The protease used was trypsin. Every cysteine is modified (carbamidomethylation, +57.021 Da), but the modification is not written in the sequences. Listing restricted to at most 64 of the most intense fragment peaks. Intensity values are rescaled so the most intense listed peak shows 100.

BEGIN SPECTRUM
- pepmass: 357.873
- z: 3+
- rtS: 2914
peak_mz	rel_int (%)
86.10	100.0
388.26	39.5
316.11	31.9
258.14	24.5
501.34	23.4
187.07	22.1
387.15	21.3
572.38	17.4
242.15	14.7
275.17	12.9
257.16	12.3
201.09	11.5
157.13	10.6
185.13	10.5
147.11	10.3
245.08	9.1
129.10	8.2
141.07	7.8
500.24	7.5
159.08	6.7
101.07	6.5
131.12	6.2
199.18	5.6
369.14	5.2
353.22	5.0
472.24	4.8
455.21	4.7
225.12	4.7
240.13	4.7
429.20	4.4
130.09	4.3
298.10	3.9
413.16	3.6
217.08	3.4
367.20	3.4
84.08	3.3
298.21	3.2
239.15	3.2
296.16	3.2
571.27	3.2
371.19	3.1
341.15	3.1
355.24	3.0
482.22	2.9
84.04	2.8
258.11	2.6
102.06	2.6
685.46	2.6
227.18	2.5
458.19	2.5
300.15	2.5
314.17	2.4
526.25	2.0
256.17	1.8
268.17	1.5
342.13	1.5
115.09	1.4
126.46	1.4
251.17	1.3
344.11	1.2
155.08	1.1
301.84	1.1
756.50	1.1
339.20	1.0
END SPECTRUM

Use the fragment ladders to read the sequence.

Precursor m/z 357.873, charge 3+, neutral mass 1070.597 Da.

y ions in order from the C-terminus, measured from water plus a proton (19.018):
y1 147.11: +128.09 = K
y2 275.17: +128.06 = Q
y3 388.26: +113.09 = L/I
y4 501.34: +113.08 = L/I
y5 572.38: +71.04 = A
y6 685.46: +113.08 = L/I
y7 756.50: +71.04 = A
Remaining mass between the last y ion and MH+: 315.10 = a gap that fits E + W (order open)

Here is the b series, read from the N-terminus and starting from a proton (1.007):
b(n) 187.07: +186.06 = a gap that fits W, or A + D, or E + G (order open)
b(n) 316.11: +129.04 = E
b(n) 387.15: +71.04 = A
b(n) 500.24: +113.09 = L/I
b(n) 571.27: +71.03 = A

What the steps support is [gap 186.06]EALALLQK; they leave the rest open. Any L could be I.

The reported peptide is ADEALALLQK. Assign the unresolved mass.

186.06: AD, 186.064 by calculation
Peptide mass: 1070.597 Da (calculated).

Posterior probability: 99%
Assignments: 147.11 = y1, 275.17 = y2, 388.26 = y3, 501.34 = y4, 251.17 = y4²⁺, 572.38 = y5, 685.46 = y6, 756.50 = y7, 187.07 = b2, 316.11 = b3, 387.15 = b4, 500.24 = b5, 571.27 = b6, 129.10 = y1-H2O, 130.09 = y1-NH3, 257.16 = y2-H2O, 258.14 = y2-NH3, 298.10 = b3-H2O, 369.14 = b4-H2O, 482.22 = b5-H2O, 159.08 = a2, 472.24 = a5, 157.13 = internal AL-CO, 185.13 = internal AL, 199.18 = internal LL-CO, 201.09 = internal EA, 217.08 = internal DE-CO, 227.18 = internal LL, 242.15 = internal LQ, 245.08 = internal DE, 256.17 = internal ALA, 296.16 = internal EAL-H2O, 298.21 = internal LAL, 314.17 = internal EAL, 355.24 = internal LLQ, 429.20 = internal DEAL, 84.04 = imm E-H2O, 84.08 = imm K-NH3, 86.10 = imm L/I, 101.07 = imm Q, 102.06 = imm E